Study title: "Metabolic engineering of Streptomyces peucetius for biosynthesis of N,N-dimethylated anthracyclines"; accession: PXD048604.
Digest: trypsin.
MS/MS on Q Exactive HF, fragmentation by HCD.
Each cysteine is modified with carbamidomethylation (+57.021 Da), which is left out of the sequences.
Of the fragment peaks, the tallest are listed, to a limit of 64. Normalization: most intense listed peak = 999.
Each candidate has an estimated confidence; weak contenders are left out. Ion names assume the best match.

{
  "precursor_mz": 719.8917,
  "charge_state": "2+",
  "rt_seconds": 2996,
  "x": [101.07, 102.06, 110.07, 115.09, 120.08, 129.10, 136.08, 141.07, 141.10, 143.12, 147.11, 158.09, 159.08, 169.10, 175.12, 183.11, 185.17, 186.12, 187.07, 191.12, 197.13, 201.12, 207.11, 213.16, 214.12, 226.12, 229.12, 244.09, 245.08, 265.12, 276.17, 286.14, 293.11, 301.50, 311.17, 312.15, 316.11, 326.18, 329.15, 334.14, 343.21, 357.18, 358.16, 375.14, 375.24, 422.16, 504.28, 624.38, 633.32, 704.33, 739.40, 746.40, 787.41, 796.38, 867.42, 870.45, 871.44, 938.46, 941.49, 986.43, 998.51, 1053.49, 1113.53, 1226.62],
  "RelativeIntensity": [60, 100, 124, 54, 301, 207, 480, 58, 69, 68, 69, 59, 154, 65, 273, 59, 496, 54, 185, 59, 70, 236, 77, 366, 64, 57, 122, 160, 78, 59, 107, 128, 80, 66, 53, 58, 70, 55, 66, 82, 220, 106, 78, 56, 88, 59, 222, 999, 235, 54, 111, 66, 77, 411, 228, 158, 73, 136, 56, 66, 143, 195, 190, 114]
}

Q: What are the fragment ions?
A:
175.12	y_1 +R
343.21	y_3 +PA
624.38	y_6 +PAL
739.40	y_7 +D
870.45	y_8 +M
941.49	y_9 +A
998.51	y_10 +G
1113.53	y_11 +D
1226.62	y_12 +L
213.16	b_2 +LV
158.09	y_1-NH3
326.18	y_3-NH3
185.17	a_2
244.09	internal-DGA
286.14	internal-LDG
357.18	internal-LDGA
375.14	internal-DGAM

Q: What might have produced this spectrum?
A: LVLDGAMDPALPAR (0.99)

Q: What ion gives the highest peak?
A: The ion y_6 accounts for m/z 624.38: the last 6 residues (PALPAR), charge 1+.

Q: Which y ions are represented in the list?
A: y1, y3, y6, y7, y8, y9, y10, y11 and y12.